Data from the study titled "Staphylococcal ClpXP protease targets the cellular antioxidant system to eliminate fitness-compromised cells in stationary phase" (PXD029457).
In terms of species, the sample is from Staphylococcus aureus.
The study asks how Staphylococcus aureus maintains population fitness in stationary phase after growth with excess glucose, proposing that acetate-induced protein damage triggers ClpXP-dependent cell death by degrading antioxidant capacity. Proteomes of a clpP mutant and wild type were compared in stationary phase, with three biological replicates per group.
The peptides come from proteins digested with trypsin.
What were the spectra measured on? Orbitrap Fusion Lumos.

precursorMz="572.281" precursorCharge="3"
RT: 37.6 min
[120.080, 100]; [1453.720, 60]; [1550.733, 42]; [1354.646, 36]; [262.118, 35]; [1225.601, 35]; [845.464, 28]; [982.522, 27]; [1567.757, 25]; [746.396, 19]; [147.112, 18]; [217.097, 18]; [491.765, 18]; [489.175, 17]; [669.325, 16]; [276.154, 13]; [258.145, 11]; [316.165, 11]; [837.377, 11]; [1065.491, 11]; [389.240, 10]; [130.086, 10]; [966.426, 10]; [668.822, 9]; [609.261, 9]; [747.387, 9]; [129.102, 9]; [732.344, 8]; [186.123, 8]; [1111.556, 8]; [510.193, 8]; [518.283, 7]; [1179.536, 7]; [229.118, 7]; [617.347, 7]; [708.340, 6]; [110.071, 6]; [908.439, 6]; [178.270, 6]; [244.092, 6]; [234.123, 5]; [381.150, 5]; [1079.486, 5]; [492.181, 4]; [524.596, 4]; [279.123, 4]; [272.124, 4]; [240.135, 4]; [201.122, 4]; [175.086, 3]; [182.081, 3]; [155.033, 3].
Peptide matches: {"FNVENEHVEVEIEK": "99%"}
Modifications: none; Calculated monoisotopic mass: 1713.8210 Da; Intensity explained: 79%; Measured neutral mass: 1713.821 Da; Residues whose order the peaks leave open: none
Fragment ions: 110.071 (immonium H), 120.080 (immonium F), 129.102 (y1-H2O), 130.086 (y1-NH3), 147.112 (y1), 201.122 (internal VE-CO), 229.118 (internal VE), 234.123 (a2), 244.092 (internal EN), 258.145 (y2-H2O), 262.118 (b2), 276.154 (y2), 381.150 (internal NEH), 389.240 (y3), 491.765 (y8++), 510.193 (internal ENEH), 518.283 (y4), 617.347 (y5), 668.822 (y11-H2O++), 669.325 (y11-NH3++), 746.396 (y6), 845.464 (y7), 982.522 (y8), 1111.556 (y9), 1179.536 (b10-H2O), 1225.601 (y10), 1354.646 (y11), 1453.720 (y12), 1550.733 (b13-H2O), 1567.757 (y13)